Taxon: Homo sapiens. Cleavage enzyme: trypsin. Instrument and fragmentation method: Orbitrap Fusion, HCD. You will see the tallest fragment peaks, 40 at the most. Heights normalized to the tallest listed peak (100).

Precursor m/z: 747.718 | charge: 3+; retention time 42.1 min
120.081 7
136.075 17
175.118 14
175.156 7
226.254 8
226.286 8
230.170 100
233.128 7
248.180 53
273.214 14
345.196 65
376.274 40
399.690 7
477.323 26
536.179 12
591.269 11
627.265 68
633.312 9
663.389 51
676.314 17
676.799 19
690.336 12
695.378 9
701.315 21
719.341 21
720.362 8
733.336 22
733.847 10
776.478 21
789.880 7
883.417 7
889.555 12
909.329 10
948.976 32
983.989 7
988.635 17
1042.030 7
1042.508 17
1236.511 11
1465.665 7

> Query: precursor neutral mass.
2240.132 Da, calculated as (m/z − 1.00728) × 3.

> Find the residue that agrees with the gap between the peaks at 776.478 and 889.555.
The residue matching the gap of 113.077 is leucine or isoleucine (L/I), residue mass 113.084.

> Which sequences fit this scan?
{"[+229.1629]-N[+0.9840]GC[+57.0215]RPYC[+57.0215]DVLIGETK[+229.1629]": "very strong"}

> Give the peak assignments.
376.274  y1
477.323  y2
663.389  y4
776.478  y5
889.555  y6
988.635  y7
948.976  y14++
345.196  b1
627.265  b8++
676.799  b9++
1465.665  b10
733.336  b10++
789.880  b11++
701.315  b4-NH3
399.690  b5-NH3++
1236.511  b8-NH3
536.179  internal PYC[+57.0215]D
136.075  immonium Y
230.170  intact tag

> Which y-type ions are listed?
y1, y2, y4, y5, y6, y7 and y14.

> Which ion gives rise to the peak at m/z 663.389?
That's y4 at m/z 663.389, in other words the last 4 residues (GETK), charge 1+.

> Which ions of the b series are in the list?
b1, b8, b9, b10 and b11.

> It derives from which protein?
Auxilin (DNAJC6, O75061), residues 249 to 263.